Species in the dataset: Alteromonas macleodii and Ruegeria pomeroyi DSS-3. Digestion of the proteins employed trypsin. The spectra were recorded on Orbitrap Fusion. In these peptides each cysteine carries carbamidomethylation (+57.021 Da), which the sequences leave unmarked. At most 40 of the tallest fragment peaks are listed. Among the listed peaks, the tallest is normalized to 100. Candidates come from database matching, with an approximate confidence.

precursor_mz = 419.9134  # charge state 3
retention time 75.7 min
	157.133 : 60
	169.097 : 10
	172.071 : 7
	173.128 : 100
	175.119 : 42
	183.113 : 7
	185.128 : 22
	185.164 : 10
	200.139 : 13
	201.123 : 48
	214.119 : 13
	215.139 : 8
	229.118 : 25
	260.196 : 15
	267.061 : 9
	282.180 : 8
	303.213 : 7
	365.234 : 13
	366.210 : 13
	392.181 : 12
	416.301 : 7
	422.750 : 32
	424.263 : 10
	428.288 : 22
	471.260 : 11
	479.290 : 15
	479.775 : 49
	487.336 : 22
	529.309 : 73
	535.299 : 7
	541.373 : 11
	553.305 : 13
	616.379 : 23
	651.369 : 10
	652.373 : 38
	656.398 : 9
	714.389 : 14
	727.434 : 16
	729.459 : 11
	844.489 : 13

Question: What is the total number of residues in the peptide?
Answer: Number of residues: 11.

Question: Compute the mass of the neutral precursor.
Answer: 1256.718 Da, where the mass equals 3 times (m/z − 1.00728).

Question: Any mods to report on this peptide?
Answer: Nope.

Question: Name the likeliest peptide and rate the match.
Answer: SLVNLGTEIRR [near certain]

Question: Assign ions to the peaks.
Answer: 175.119 y(1); 366.210 y(6)^2; 844.489 y(7); 422.750 y(7)^2; 479.775 y(8)^2; 529.309 y(9)^2; 201.123 b(2); 714.389 y(6)-17; 471.260 y(8)-17^2; 183.113 b(2)-18; 282.180 b(3)-18; 173.128 a(2); 214.119 int VN